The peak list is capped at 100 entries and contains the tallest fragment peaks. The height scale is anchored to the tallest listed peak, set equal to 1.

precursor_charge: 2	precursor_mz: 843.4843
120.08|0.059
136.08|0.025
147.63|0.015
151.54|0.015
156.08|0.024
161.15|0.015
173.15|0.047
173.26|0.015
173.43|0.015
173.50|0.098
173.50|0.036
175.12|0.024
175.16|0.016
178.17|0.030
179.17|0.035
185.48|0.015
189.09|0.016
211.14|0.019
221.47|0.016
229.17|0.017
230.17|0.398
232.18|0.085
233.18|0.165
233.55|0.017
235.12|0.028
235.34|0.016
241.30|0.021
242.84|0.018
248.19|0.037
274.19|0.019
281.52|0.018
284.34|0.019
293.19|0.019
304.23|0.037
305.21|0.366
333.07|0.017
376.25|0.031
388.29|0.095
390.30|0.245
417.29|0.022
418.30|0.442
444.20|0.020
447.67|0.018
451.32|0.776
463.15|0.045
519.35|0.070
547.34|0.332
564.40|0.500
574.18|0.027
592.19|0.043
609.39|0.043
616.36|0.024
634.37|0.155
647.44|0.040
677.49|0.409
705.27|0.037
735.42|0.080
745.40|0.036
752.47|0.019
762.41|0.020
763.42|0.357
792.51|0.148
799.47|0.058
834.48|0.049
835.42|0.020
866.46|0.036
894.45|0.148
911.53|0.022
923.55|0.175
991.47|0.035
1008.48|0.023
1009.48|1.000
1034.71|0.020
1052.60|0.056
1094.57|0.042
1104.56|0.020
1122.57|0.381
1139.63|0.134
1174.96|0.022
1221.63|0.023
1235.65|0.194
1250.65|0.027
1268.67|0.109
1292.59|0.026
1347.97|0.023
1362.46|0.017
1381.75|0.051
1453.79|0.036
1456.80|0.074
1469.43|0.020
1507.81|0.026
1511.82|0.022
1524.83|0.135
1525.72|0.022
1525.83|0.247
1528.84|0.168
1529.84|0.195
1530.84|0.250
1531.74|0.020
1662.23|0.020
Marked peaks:
  451.32 y1 +K(tmtpro)
  564.40 y2 +L
  677.49 y3 +I
  792.51 y4 +D
  923.55 y5 +M
  1052.60 y6 +E
  1139.63 y7 +S
  1268.67 y8 +E
  418.30 b1 +(tmtpro)-L
  547.34 b2 +E
  634.37 b3 +S
  763.42 b4 +E
  894.45 b5 +M
  1009.48 b6 +D
  1122.57 b7 +I
  1235.65 b8 +L
  1250.65 y8-H2O
  616.36 b3-H2O
  745.40 b4-H2O
  991.47 b6-H2O
  1104.56 b7-H2O
  390.30 a1
  519.35 a2
  735.42 a4
  866.46 a5
  1094.57 a7
  834.48 precursor-H2O²⁺
  463.15 int. SEMD
  305.21 whole tag
Proposed peptide: (tmtpro)-LESEMDILK(tmtpro) (confident, 99%)
Modified residues: a TMTpro tag on the N-terminus and a TMTpro tag on K9 | Molecular formula: C62[13C]14H130N12[15N]4O23S | Monoisotopic mass: 1684.9567 Da | Matched intensity: 65% | Bonds covered: 8 of 8 | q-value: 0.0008 | Source protein: RAB11-binding protein RELCH (Relch, A0A8I5ZRA1) | Position in protein: 383-391 | Species: Rattus norvegicus | Observed mass: 1684.954 Da

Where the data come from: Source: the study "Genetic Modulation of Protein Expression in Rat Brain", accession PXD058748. Sample from Rattus norvegicus. Conditions of this sample: material: whole brain. Protein cleavage by trypsin. Measured on Orbitrap Fusion (HCD).